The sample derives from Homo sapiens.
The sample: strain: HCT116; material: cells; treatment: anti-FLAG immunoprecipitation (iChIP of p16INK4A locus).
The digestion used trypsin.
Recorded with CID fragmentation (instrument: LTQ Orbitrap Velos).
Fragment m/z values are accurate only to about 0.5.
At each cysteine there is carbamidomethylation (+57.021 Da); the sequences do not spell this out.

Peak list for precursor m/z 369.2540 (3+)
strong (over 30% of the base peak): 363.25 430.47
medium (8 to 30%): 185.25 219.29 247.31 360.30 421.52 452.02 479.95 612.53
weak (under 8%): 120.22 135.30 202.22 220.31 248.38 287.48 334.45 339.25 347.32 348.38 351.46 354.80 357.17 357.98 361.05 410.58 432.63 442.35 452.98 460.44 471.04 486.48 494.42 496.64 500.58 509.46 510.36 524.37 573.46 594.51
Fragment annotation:
mz,ion
219.29,a2
247.31,b2
360.30,b3
363.25,precursor-H2O^3
421.52,y7-H2O^2
430.47,y7^2
479.95,y8^2
494.42,b4
612.53,y5
Proposed peptides: {"FVIK[Label:13C(6)]PIDK[Label:13C(6)]K[Label:13C(6)]": "fairly high, 95%"}
Molecular formula: C35[13C]18H90N12O12
Calculated mass: 1104.7405 Da
Mass error: -0.3 ppm
Intensity explained: 65%
Bond coverage: 4 of 8
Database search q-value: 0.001
Residues the ladder does not order: P5-K9